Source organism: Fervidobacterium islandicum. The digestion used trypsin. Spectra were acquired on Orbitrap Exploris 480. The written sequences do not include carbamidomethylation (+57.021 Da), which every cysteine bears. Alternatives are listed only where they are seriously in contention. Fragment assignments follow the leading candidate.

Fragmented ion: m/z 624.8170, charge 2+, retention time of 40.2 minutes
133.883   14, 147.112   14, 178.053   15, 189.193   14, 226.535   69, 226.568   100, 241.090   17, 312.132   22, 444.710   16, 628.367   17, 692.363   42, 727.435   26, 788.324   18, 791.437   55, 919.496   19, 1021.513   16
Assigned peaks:
- y1, 147.112
- b4-H2O, 241.090
- b5-H2O, 312.132
- y6-CH4SO, 628.367
- y6, 692.363
- y7-CH4SO, 727.435
- y7, 791.437
- y8, 919.496
Candidate: GGSGAQVLM(ox)DAVK, 0.90
PTMs: oxidation on M9
Calculated monoisotopic mass: 1247.6180 Da
Precursor error: +1.2 ppm
Matched intensity: 45%
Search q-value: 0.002
From protein: S8 family serine peptidase (NA23_05775, A0AAI8CLQ9)
Cleavage: one end was not made by the enzyme